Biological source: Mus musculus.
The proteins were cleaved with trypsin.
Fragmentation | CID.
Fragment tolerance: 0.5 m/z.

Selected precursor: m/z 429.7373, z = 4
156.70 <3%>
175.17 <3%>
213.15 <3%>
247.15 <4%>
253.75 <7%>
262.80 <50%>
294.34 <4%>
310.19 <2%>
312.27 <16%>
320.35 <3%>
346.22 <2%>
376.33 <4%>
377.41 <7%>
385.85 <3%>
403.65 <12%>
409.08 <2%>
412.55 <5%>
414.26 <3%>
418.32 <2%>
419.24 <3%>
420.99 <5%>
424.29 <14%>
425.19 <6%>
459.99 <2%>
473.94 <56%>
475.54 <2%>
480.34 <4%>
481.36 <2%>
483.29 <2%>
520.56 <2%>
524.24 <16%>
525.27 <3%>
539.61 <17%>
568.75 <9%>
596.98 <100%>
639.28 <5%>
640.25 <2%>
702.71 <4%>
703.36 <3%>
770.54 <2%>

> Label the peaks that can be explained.
175.17 [y1 +R]; 312.27 [y2 +H]; 156.70 [y2^2]; 524.24 [y4 +PD]; 262.80 [y4^2]; 639.28 [y5 +D]; 320.35 [y5^2]; 385.85 [y6^2 +M]; 424.29 [b3^2 +[TMT6plex]-K[TMT6plex]PY]; 473.94 [b4^2 +V]; 539.61 [b5^2 +M]; 596.98 [b6^2 +D]; 525.27 [y4 iso1]; 640.25 [y5 iso1]

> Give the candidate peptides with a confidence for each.
[TMT6plex]-K[TMT6plex]PYVMDPDHR 99%

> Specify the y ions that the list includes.
y1, y2, y4, y5 and y6.